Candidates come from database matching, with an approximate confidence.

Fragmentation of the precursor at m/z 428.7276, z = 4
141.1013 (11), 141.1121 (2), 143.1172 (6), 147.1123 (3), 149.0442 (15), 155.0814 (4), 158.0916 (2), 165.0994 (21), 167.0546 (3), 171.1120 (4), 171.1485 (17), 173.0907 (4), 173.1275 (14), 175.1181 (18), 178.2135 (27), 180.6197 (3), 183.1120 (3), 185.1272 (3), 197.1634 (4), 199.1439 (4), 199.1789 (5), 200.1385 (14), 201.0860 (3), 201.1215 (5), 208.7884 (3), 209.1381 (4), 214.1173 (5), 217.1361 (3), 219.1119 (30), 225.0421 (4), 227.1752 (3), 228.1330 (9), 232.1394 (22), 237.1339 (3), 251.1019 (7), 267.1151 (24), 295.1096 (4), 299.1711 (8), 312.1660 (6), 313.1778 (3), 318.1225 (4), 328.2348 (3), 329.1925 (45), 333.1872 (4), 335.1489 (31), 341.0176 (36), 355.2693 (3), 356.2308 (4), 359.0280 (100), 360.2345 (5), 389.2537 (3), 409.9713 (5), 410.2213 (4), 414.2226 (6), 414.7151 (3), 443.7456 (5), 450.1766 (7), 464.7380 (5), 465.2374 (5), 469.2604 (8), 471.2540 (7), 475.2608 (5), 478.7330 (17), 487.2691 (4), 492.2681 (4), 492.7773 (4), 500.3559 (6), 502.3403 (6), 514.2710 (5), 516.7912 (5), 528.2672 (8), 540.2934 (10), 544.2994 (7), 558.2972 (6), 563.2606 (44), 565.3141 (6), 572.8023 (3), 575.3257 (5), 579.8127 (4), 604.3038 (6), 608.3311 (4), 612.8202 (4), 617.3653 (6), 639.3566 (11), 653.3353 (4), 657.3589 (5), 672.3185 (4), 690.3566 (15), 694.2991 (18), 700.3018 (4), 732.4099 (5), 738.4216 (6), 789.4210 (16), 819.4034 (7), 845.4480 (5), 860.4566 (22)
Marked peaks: y1 +R = 175.1181, y2 +G = 232.1394, y3 +P = 329.1925, y3(2+) = 165.0994, y5 +GT = 487.2691, y6 +A = 558.2972, y7 +V = 657.3589, b2 +K(gg)L = 356.2308, b3 +D = 471.2540, b6 +YGQ = 819.4034, b7(2+) +H = 478.7330, b8(2+) +V = 528.2672, y1-17 = 158.0916, y3-17 = 312.1660, y6-18 = 540.2934, y7-18 = 639.3566, y8-18 = 738.4216, b10-18(2+) = 604.3038, a2 = 328.2348, internal-VAG = 228.1330
First choice: K(gg)LDYGQHVVAGTPGR
How sure: 99%
Modifications: a diglycine remnant of ubiquitin on K1 | Precursor error: +0.7 ppm | Bonds covered: 10 of 14 | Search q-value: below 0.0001 | Precursor neutral mass: 1710.881 Da

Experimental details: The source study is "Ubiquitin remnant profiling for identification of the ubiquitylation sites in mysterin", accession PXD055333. The origin of the sample is Homo sapiens. For digestion, trypsin was used. The measurements used Orbitrap Fusion Lumos as the mass spectrometer and HCD for fragmentation.